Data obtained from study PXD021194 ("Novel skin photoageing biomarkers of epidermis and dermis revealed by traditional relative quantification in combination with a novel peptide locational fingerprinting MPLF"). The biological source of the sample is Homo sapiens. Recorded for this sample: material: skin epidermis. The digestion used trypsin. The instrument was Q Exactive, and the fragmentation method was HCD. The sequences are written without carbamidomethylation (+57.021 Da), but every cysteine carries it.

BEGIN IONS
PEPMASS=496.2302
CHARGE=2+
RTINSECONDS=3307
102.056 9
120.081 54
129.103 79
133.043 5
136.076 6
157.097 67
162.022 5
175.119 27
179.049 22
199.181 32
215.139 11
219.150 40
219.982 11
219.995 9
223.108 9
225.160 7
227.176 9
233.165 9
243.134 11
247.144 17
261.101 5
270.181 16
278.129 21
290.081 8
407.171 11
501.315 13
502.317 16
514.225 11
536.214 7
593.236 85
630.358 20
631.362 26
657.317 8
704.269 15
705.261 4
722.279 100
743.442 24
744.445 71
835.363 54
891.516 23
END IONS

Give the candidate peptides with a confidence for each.
GVLEEQ(+0.98)CR
Match confidence: fairly high
Next best: n/a

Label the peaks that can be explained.
175.119,y1
593.236,y4
722.279,y5
835.363,y6
157.097,b2
270.181,b3
704.269,y5-H2O
129.103,a2
215.139,internal LE-CO
243.134,internal LE
290.081,internal Q(+0.98)C
102.056,imm(E)
133.043,imm(C(cam))